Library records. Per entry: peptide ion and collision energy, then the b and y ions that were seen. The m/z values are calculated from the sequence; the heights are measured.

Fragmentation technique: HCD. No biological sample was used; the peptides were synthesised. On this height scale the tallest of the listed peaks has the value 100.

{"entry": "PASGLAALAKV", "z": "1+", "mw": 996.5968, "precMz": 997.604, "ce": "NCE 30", "mz_array": [169.097,246.181,256.129,313.151,317.218,426.235,430.302,497.272,501.340,568.309,572.377,681.393,742.482,752.430,829.514,880.525], "intensity_array": [6,7,14,14,5,30,5,53,17,100,16,62,5,47,9,24], "ann": ["b2","y2","b3","b4","y3","b5","y4","b6","y5","b7","y6","b8","y8","b9","y9","b10"]}

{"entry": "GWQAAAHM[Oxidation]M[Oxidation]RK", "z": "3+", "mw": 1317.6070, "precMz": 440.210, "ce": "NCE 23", "mz_array": [244.108,367.675,372.167,403.194,438.713,443.204,474.231,538.260], "intensity_array": [37,1,4,2,8,1,47,100], "ann": ["b2","y5 2+","b3","y6 2+","y7 2+","b4","y8 2+","y9 2+"]}

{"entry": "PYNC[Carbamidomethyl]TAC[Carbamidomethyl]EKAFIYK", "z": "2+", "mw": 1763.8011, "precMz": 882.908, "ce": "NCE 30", "mz_array": [147.113,261.123,310.176,375.166,423.260,535.197,570.329,598.247,615.813,636.245,641.366,671.781,695.828,707.282,728.323,752.850,769.461,809.855,834.381,867.312,898.503,996.355,1058.534,1124.450,1129.571,1195.487,1230.619,1342.555,1390.649,1455.640,1504.692,1618.703,1667.756], "intensity_array": [28,44,100,50,26,19,21,12,1,11,24,18,12,14,4,48,16,2,34,5,9,11,29,8,33,20,30,21,26,26,29,3,6], "ann": ["y1","b2","y2","b3","y3","b4","y4","b10 2+","y10 2+","b5","y5","b11 2+","y11 2+","b6","b12 2+","y12 2+","y6","b13 2+","y13 2+","b7","y7","b8","y8","b9","y9","b10","y10","b11","y11","b12","y12","b13","y13"]}